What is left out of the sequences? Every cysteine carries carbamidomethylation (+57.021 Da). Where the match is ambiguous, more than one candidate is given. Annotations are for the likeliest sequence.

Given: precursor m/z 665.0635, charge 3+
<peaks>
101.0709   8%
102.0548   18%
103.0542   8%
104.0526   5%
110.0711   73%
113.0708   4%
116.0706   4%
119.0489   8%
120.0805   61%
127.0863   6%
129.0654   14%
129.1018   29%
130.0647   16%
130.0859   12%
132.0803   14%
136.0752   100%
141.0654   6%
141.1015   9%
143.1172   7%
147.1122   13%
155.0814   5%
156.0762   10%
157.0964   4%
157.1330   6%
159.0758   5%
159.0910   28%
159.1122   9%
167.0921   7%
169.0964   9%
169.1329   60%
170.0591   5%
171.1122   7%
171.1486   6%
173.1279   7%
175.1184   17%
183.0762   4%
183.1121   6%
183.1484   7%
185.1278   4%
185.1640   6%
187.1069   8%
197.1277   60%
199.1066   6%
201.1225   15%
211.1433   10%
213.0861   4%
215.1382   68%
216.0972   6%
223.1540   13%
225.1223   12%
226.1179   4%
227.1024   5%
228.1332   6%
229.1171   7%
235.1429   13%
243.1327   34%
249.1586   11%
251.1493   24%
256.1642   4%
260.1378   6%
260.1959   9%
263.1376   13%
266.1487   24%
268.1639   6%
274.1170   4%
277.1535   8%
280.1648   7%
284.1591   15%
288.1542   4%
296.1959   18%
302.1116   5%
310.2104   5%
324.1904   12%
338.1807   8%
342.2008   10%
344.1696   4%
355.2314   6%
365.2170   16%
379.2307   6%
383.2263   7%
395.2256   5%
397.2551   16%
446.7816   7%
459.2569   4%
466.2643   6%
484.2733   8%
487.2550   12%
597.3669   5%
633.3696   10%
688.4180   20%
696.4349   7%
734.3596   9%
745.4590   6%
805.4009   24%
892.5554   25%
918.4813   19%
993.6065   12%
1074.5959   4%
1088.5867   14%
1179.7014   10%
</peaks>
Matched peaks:
m/z 102.0548: a1
m/z 110.0711: Imm-H
m/z 129.1018: y1-H2O
m/z 130.0859: y1-NH3
m/z 136.0752: Imm-Y
m/z 147.1122: y1
m/z 215.1382: a2
m/z 225.1223: b2-H2O
m/z 243.1327: b2
m/z 260.1959: y2
m/z 266.1487: internal PVS-H2O
m/z 284.1591: internal PVS
m/z 288.1542: internal SVT
m/z 296.1959: internal PVV
m/z 310.2104: internal LPV
m/z 324.1904: b3-H2O
m/z 338.1807: internal SLH
m/z 342.2008: b3
m/z 383.2263: internal PVSV
m/z 397.2551: y3
m/z 446.7816: y8²⁺
m/z 484.2733: internal PVSVT
m/z 487.2550: b4-H2O
m/z 597.3669: y5
m/z 633.3696: internal PVVSLH
m/z 688.4180: y13²⁺
m/z 696.4349: y6
m/z 892.5554: y8
m/z 993.6065: y9
m/z 1179.7014: y11
Candidates:
1. ELVYLPVSVTPVVSLHLK, 99%
Molecular formula: C95H157N21O25
Calculated mass: 1992.1659 Da
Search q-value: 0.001
Taxon: Brugia malayi
Precursor neutral mass: 1992.169 Da

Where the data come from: The sample originates from Brugia malayi. Experimental condition: material: microfilariae; time: microfilariae; treatment: PNGase F deglycosylation in 18O water; extract: total tryptic peptides (no enrichment). Enzyme: trypsin. MS/MS on Q Exactive, fragmentation by HCD.